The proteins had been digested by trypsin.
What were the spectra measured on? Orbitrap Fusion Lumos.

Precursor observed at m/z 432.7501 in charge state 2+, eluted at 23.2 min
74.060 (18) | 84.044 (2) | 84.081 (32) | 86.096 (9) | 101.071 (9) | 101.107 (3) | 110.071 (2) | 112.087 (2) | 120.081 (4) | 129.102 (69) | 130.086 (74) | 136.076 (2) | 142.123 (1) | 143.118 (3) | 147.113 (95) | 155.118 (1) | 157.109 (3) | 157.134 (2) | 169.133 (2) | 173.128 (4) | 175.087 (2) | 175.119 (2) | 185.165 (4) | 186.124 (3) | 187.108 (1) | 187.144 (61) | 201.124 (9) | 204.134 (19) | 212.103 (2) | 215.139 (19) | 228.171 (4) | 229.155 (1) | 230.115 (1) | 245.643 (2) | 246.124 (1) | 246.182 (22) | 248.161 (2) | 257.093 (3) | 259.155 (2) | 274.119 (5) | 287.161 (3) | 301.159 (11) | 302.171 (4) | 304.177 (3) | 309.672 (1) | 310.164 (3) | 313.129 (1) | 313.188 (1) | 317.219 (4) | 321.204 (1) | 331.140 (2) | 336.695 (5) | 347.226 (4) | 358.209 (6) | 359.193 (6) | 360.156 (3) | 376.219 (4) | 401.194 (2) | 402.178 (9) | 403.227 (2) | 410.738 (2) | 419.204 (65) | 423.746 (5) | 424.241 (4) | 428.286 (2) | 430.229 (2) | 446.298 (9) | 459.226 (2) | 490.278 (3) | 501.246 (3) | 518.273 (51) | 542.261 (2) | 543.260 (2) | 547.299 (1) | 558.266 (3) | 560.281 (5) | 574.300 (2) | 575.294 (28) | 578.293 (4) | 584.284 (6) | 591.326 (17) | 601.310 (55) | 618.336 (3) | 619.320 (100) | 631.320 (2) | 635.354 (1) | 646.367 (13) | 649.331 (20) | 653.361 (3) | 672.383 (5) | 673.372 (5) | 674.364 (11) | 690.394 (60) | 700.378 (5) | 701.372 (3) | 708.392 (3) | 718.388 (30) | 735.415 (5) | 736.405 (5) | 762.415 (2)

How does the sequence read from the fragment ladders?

Precursor m/z 432.7501 at 2+ works out to 863.486 Da neutral mass.

y series, reading in from the C-terminus, initial value water plus a proton (19.018):
y1 147.113: +128.095 = K
y2 246.182: +99.069 = V
y3 347.226: +101.044 = T
y4 446.298: +99.072 = V
y6 708.392: +262.094 = a gap, perhaps D + F, or M + M
Between the last y ion and the whole peptide (MH+): 156.10 = R

Series: b; read from: N-terminus; start: a proton (1.007):
b2 304.177: +303.170 = a gap, perhaps F + R
b3 419.204: +115.027 = D
b4 518.273: +99.069 = V
b5 619.320: +101.047 = T
b6 718.388: +99.068 = V
From the last b ion up to MH+ less water: 128.09 = K

The complement of y 708.392 lies 147.07 from b 304.177: F

It matches RFDVTVK, which is 863.487 Da by calculation.

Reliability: confident, 99%
Labelled peaks: 619.320 [b5], 147.113 [y1], 130.086 [y1-NH3], 129.102 [y1-H2O], 419.204 [b3], 690.394 [a6], 601.310 [b5-H2O], 518.273 [b4], 84.081 [immonium K-NH3], 718.388 [b6], 246.182 [y2], 215.139 [y4-NH3 2+], 74.060 [immonium T], 591.326 [a5], 301.159 [b5-H2O 2+], 201.124 [VT internal], 446.298 [y4], 402.178 [b3-NH3], 423.746 [precursor-H2O 2+], 700.378 [b6-H2O], 424.241 [precursor-NH3 2+], 120.081 [immonium F], 347.226 [y3], 173.128 [VT-CO internal], 228.171 [y2-H2O], 310.164 [b5 2+], 101.107 [immonium K], 501.246 [b4-NH3], 708.392 [y6], 304.177 [b2], 490.278 [a4], 112.087 [immonium R-NH3], 428.286 [y4-H2O], 401.194 [b3-H2O], 229.155 [y2-NH3]